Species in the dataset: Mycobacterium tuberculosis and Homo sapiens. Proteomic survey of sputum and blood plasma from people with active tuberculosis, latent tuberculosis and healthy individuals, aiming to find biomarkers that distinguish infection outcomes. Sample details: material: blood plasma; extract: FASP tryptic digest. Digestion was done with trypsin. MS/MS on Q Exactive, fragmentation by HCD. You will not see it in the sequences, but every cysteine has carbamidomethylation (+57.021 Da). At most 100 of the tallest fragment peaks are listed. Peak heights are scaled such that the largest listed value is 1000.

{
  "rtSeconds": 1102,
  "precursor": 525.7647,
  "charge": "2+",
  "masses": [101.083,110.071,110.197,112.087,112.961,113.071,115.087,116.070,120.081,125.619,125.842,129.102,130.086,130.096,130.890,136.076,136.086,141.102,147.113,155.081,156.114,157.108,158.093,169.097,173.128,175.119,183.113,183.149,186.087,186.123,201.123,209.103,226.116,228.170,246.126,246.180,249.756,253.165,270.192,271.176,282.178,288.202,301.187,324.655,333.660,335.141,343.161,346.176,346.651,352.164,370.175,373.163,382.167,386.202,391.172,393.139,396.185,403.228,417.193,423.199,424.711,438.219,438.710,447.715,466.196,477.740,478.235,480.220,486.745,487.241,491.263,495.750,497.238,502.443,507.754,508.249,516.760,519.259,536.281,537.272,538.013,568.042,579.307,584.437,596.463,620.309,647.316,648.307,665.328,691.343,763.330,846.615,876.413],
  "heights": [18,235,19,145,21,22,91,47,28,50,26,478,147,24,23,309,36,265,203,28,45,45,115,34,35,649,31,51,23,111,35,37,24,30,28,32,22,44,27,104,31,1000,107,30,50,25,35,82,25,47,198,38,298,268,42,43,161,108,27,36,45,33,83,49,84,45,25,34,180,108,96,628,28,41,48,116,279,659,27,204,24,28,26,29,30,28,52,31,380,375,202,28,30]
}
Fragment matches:
y1 +R	175.119
y4 +DVF	536.281
y5 +E	665.328
b3 +KAA	271.176
b4 +D	386.202
b8	876.413
b8++	438.710
y1-H2O	157.108
y1-NH3	158.093
y4-NH3	519.259
y5-H2O	647.316
y5-NH3++	324.655
y6-NH3	763.330
y6-NH3++	382.167
y7-H2O++	417.193
b2-NH3	183.113
b3-H2O	253.165
b5-H2O	497.238
p-H2O++	516.760
imm(R-NH3)	112.087
imm(F)	120.081
Proposed sequence: KAADEDVFR
Confidence in the match: highly likely
Modifications: none | Calculated mass: 1049.5142 Da | Error: +0.6 ppm | Backbone bonds with an ion: 4 of 8 | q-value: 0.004 | Measured neutral mass: 1049.515 Da | Termini: one end was not made by the enzyme | Stretches of unproven order: K1-A3, D6-F8